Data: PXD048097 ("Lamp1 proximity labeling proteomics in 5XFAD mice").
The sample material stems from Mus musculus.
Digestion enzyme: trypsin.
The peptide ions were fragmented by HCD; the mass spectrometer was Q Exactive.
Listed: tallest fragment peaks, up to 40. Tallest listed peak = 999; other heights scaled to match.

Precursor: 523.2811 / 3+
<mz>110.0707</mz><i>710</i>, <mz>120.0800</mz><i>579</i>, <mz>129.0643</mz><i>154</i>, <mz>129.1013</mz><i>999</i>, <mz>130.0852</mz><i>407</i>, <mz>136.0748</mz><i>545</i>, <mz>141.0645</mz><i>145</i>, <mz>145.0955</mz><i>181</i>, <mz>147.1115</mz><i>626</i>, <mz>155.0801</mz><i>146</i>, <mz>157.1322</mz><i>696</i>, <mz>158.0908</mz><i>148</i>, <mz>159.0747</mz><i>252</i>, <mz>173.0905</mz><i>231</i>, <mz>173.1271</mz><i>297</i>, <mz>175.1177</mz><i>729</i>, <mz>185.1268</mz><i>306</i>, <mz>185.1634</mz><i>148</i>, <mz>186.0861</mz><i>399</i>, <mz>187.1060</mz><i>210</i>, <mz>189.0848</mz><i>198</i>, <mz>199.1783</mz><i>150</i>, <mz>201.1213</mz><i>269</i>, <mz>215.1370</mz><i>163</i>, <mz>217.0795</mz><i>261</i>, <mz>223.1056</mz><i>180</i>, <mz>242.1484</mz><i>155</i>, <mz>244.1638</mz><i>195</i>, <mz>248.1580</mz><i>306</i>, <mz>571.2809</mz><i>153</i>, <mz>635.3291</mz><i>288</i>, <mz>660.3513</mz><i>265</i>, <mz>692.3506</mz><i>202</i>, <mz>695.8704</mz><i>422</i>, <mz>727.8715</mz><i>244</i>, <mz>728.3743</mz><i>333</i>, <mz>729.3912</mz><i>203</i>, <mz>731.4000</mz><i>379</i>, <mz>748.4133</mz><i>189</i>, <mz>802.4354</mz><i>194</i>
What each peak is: {"y1+ +K": 147.1115, "y2+ +T": 248.1580, "y5+ +GEH": 571.2809, "y12++": 692.3506, "y13++ +A": 727.8715, "b2+ +IA": 185.1268, "y1-H2O+": 129.1013, "y1-NH3+": 130.0852, "y12-CH4SO++": 660.3513, "y13-CH4SO++": 695.8704, "a2+": 157.1322, "imm(H)": 110.0707, "y13++ M+1": 728.3743}
Suggested sequence: IAEM(+15.99)GRPILGEHTK
Certainty: strong
Next best: nothing close
Modifications: oxidation on M4 | Calculated monoisotopic mass: 1566.8188 Da | Precursor neutral mass: 1566.821 Da